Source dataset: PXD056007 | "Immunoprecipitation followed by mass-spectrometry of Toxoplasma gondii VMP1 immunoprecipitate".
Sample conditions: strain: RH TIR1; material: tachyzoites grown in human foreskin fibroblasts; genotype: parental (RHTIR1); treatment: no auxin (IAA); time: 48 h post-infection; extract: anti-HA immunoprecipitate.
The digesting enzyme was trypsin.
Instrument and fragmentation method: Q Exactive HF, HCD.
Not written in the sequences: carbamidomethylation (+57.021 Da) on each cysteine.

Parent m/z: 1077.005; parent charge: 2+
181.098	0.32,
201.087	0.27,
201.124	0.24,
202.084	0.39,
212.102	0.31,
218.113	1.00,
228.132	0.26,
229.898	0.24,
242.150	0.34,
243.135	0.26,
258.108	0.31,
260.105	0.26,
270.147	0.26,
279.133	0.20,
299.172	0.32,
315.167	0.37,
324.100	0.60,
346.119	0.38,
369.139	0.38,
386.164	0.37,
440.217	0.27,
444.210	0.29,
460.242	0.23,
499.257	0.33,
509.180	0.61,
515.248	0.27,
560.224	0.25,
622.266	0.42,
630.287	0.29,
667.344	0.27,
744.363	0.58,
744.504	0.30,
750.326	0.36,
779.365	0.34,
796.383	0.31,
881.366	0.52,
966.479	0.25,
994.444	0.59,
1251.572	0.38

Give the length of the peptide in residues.
Peptide length = 18 residues.

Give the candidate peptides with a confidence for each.
YCGQLQMIQEQISNLEAQ
Confidence: 99%
Close rivals: none in contention

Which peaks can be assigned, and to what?
218.113 y2, 509.180 b4, 324.100 b2, 994.444 b8, 881.366 b7, 622.266 b5, 346.119 int CGQ, 1251.572 b10, 315.167 int ISN, 750.326 b6, 299.172 int GQL, 444.210 int SNLE, 201.087 y2-NH3, 460.242 y4

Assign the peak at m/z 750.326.
Assignment for m/z 750.326: b6, i.e. the first 6 residues (YCGQLQ), charge 1+.

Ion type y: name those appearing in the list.
y2 and y4.

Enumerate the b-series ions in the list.
b2, b4, b5, b6, b7, b8 and b10.